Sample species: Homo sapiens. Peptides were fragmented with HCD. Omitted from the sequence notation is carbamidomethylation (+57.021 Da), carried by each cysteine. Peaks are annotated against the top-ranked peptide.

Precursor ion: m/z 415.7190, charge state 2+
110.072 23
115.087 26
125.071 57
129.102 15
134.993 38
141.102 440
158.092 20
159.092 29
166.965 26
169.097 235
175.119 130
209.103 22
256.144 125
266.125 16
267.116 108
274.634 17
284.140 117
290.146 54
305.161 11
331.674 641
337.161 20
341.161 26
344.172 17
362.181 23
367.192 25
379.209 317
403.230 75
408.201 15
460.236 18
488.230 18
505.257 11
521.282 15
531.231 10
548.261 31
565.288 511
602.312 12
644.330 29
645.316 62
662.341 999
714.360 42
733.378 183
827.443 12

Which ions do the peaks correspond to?
141.102 = a2 | 158.092 = y1-NH3 | 159.092 = immonium W | 169.097 = b2 | 175.119 = y1 | 256.144 = int. PW-CO | 274.634 = y4-NH3^2 | 284.140 = int. PW | 305.161 = y2-NH3 | 331.674 = y5^2 | 341.161 = int. PWG | 362.181 = y3-NH3 | 367.192 = y6^2 | 379.209 = y3 | 488.230 = int. PWGF | 548.261 = y4-NH3 | 565.288 = y4 | 645.316 = y5-NH3 | 662.341 = y5 | 733.378 = y6

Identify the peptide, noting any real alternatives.
PAPWGFR
Confidence in the match: very strong
Runners-up: -